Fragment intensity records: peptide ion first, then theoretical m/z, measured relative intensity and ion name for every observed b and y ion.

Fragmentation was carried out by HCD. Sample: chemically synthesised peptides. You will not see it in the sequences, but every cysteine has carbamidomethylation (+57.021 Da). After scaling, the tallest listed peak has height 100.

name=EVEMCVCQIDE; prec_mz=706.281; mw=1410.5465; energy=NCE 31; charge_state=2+
|| m/z || 相対強度 || 帰属 ||
|| 148.060 || 36 || y(1) ||
|| 229.118 || 31 || b(2) ||
|| 263.087 || 100 || y(2) ||
|| 358.161 || 24 || b(3) ||
|| 376.171 || 13 || y(3) ||
|| 649.232 || 15 || b(5) ||
|| 664.261 || 4 || y(5) ||
|| 748.300 || 17 || b(6) ||
|| 908.331 || 4 || b(7) ||
|| 1036.390 || 13 || b(8) ||

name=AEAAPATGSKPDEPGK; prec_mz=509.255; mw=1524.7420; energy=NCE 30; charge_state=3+
|| m/z || 相対強度 || 帰属 ||
|| 147.113 || 4 || y(1) ||
|| 201.087 || 35 || b(2) ||
|| 204.134 || 2 || y(2) ||
|| 272.124 || 22 || b(3) ||
|| 301.187 || 17 || y(3) ||
|| 343.161 || 4 || b(4) ||
|| 430.230 || 5 || y(4) ||
|| 508.256 || 9 || y(10)++ ||
|| 543.775 || 7 || y(11)++ ||
|| 592.301 || 100 || y(12)++ ||
|| 627.820 || 20 || y(13)++ ||
|| 642.309 || 9 || y(6) ||
|| 663.338 || 43 || y(14)++ ||
|| 690.326 || 1 || b(15)++ ||
|| 727.860 || 3 || y(15)++ ||
|| 770.404 || 2 || y(7) ||
|| 857.436 || 2 || y(8) ||
|| 914.458 || 6 || y(9) ||
|| 1015.505 || 6 || y(10) ||
|| 1086.543 || 3 || y(11) ||
|| 1183.595 || 3 || y(12) ||

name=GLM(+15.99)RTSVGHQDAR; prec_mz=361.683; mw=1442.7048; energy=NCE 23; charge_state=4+
|| m/z || 相対強度 || 帰属 ||
|| 171.113 || 6 || b(2) ||
|| 175.119 || 2 || y(1) ||
|| 246.156 || 10 || y(2) ||
|| 313.654 || 3 || y(5)++ ||
|| 342.165 || 8 || y(6)++ ||
|| 361.183 || 24 || y(3) ||
|| 376.195 || 5 || y(10)+++ ||
|| 391.699 || 2 || y(7)++ ||
|| 425.207 || 100 || y(11)+++ ||
|| 435.215 || 6 || y(8)++ ||
|| 485.739 || 2 || y(9)++ ||
|| 489.242 || 6 || y(4) ||

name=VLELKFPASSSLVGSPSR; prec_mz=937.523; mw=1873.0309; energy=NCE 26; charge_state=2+
|| m/z || 相対強度 || 帰属 ||
|| 175.119 || 1 || y(1) ||
|| 213.160 || 6 || b(2) ||
|| 342.202 || 24 || b(3) ||
|| 359.204 || 5 || y(3) ||
|| 446.236 || 1 || y(4) ||
|| 455.286 || 21 || b(4) ||
|| 503.257 || 7 || y(5) ||
|| 583.381 || 14 || b(5) ||
|| 602.326 || 2 || y(6) ||
|| 646.336 || 1 || y(13)++ ||
|| 710.383 || 12 || y(14)++ ||
|| 730.450 || 61 || b(6) ||
|| 766.925 || 19 || y(15)++ ||
|| 827.503 || 4 || b(7) ||
|| 831.446 || 8 || y(16)++ ||
|| 887.989 || 2 || y(17)++ ||
|| 889.474 || 4 || y(9) ||
|| 976.506 || 2 || y(10) ||
|| 1047.543 || 2 || y(11) ||
|| 1144.596 || 100 || y(12) ||
|| 1291.664 || 53 || y(13) ||
|| 1419.759 || 6 || y(14) ||

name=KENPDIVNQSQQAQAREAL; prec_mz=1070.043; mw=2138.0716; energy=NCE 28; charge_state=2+
|| m/z || 相対強度 || 帰属 ||
|| 258.145 || 9 || b(2) ||
|| 372.188 || 82 || b(3) ||
|| 469.241 || 4 || b(4) ||
|| 488.283 || 34 || y(4) ||
|| 559.320 || 52 || y(5) ||
|| 584.267 || 100 || b(5) ||
|| 687.378 || 41 || y(6) ||
|| 697.352 || 67 || b(6) ||
|| 758.416 || 55 || y(7) ||
|| 778.413 || 5 || y(14)++ ||
|| 796.420 || 79 || b(7) ||
|| 884.453 || 59 || y(16)++ ||
|| 886.474 || 38 || y(8) ||
|| 904.456 || 27 || b(16)++ ||
|| 910.463 || 23 || b(8) ||
|| 941.474 || 46 || y(17)++ ||
|| 968.977 || 44 || b(17)++ ||
|| 1004.496 || 83 || b(18)++ ||
|| 1005.996 || 20 || y(18)++ ||
|| 1014.533 || 30 || y(9) ||
|| 1038.521 || 59 || b(9) ||
|| 1101.565 || 70 || y(10) ||
|| 1125.553 || 8 || b(10) ||
|| 1229.623 || 35 || y(11) ||
|| 1253.612 || 7 || b(11) ||
|| 1343.666 || 74 || y(12) ||
|| 1381.671 || 7 || b(12) ||
|| 1442.735 || 38 || y(13) ||
|| 1555.819 || 11 || y(14) ||

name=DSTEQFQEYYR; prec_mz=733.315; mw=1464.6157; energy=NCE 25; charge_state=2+
|| m/z || 相対強度 || 帰属 ||
|| 175.119 || 19 || y(1) ||
|| 203.066 || 8 || b(2) ||
|| 304.114 || 8 || b(3) ||
|| 338.182 || 32 || y(2) ||
|| 379.677 || 1 || y(5)++ ||
|| 433.157 || 15 || b(4) ||
|| 453.211 || 1 || y(6)++ ||
|| 501.246 || 35 || y(3) ||
|| 517.241 || 8 || y(7)++ ||
|| 561.215 || 14 || b(5) ||
|| 581.762 || 4 || y(8)++ ||
|| 630.288 || 45 || y(4) ||
|| 632.286 || 17 || y(9)++ ||
|| 675.802 || 2 || y(10)++ ||
|| 708.284 || 13 || b(6) ||
|| 758.347 || 65 || y(5) ||
|| 836.342 || 3 || b(7) ||
|| 905.415 || 100 || y(6) ||
|| 965.385 || 5 || b(8) ||
|| 1033.474 || 73 || y(7) ||
|| 1128.448 || 4 || b(9) ||
|| 1162.516 || 32 || y(8) ||
|| 1263.564 || 7 || y(9) ||
|| 1291.511 || 1 || b(10) ||

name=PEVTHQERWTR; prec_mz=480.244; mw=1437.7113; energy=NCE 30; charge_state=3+
|| m/z || 相対強度 || 帰属 ||
|| 175.119 || 8 || y(1) ||
|| 227.103 || 25 || b(2) ||
|| 276.167 || 1 || y(2) ||
|| 309.677 || 2 || y(4)++ ||
|| 326.171 || 4 || b(3) ||
|| 374.198 || 2 || y(5)++ ||
|| 427.219 || 1 || b(4) ||
|| 438.228 || 4 || y(6)++ ||
|| 462.246 || 2 || y(3) ||
|| 489.244 || 1 || b(8)++ ||
|| 506.757 || 15 || y(7)++ ||
|| 557.281 || 43 || y(8)++ ||
|| 606.815 || 100 || y(9)++ ||
|| 618.347 || 2 || y(4) ||
|| 671.337 || 95 || y(10)++ ||
|| 747.390 || 3 || y(5) ||

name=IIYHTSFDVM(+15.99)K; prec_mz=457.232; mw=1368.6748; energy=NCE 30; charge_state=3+
|| m/z || 相対強度 || 帰属 ||
|| 147.113 || 35 || y(1) ||
|| 227.175 || 26 || b(2) ||
|| 294.148 || 42 || y(2) ||
|| 393.217 || 41 || y(3) ||
|| 490.729 || 100 || y(8)++ ||
|| 508.244 || 18 || y(4) ||
|| 527.298 || 3 || b(4) ||
|| 572.261 || 52 || y(9)++ ||
|| 628.803 || 41 || y(10)++ ||
|| 655.312 || 20 || y(5) ||
|| 742.344 || 42 || y(6) ||
|| 843.392 || 86 || y(7) ||
|| 980.451 || 14 || y(8) ||

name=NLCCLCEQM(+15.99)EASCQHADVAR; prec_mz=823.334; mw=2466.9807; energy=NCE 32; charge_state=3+
|| m/z || 相対強度 || 帰属 ||
|| 175.119 || 26 || y(1) ||
|| 228.134 || 49 || b(2) ||
|| 246.156 || 24 || y(2) ||
|| 345.224 || 40 || y(3) ||
|| 388.165 || 42 || b(3) ||
|| 460.251 || 29 || y(4) ||
|| 531.289 || 46 || y(5) ||
|| 557.757 || 22 || y(10)++ ||
|| 668.347 || 53 || y(6) ||
|| 695.796 || 24 || y(12)++ ||
|| 759.825 || 26 || y(13)++ ||
|| 796.406 || 13 || y(7) ||
|| 824.346 || 31 || y(14)++ ||
|| 904.361 || 100 || y(15)++ ||
|| 956.437 || 36 || y(8) ||
|| 960.904 || 60 || y(16)++ ||
|| 1040.919 || 66 || y(17)++ ||
|| 1043.469 || 76 || y(9) ||
|| 1114.506 || 56 || y(10) ||
|| 1120.934 || 46 || y(18)++ ||
|| 1243.548 || 26 || y(11) ||
|| 1390.584 || 12 || y(12) ||

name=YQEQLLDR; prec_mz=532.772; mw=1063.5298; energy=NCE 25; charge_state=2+
|| m/z || 相対強度 || 帰属 ||
|| 175.119 || 7 || y(1) ||
|| 290.146 || 11 || y(2) ||
|| 292.129 || 60 || b(2) ||
|| 322.690 || 1 || y(5)++ ||
|| 387.211 || 1 || y(6)++ ||
|| 403.230 || 16 || y(3) ||
|| 421.172 || 10 || b(3) ||
|| 451.241 || 11 || y(7)++ ||
|| 516.314 || 16 || y(4) ||
|| 549.230 || 4 || b(4) ||
|| 644.373 || 22 || y(5) ||
|| 662.314 || 3 || b(5) ||
|| 773.415 || 100 || y(6) ||
|| 775.398 || 1 || b(6) ||
|| 890.425 || 1 || b(7) ||
|| 901.474 || 7 || y(7) ||

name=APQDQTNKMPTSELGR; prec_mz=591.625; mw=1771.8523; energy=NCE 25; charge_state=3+
|| m/z || 相対強度 || 帰属 ||
|| 169.097 || 7 || b(2) ||
|| 175.119 || 1 || y(1) ||
|| 232.140 || 2 || y(2) ||
|| 297.156 || 2 || b(3) ||
|| 345.224 || 3 || y(3) ||
|| 380.203 || 57 || y(7)++ ||
|| 412.183 || 5 || b(4) ||
|| 442.217 || 7 || b(8)++ ||
|| 445.724 || 11 || y(8)++ ||
|| 474.267 || 3 || y(4) ||
|| 507.737 || 36 || b(9)++ ||
|| 509.771 || 3 || y(9)++ ||
|| 540.241 || 7 || b(5) ||
|| 556.264 || 6 || b(10)++ ||
|| 561.299 || 11 || y(5) ||
|| 566.793 || 3 || y(10)++ ||
|| 606.788 || 3 || b(11)++ ||
|| 617.316 || 7 || y(11)++ ||
|| 641.289 || 3 || b(6) ||
|| 650.304 || 1 || b(12)++ ||
|| 662.347 || 12 || y(6) ||
|| 681.346 || 7 || y(12)++ ||
|| 714.825 || 1 || b(13)++ ||
|| 738.859 || 21 || y(13)++ ||
|| 755.332 || 5 || b(7) ||
|| 759.400 || 100 || y(7) ||
|| 771.367 || 1 || b(14)++ ||
|| 802.888 || 25 || y(14)++ ||
|| 851.415 || 3 || y(15)++ ||
|| 883.427 || 15 || b(8) ||
|| 890.440 || 8 || y(8) ||
|| 1014.467 || 17 || b(9) ||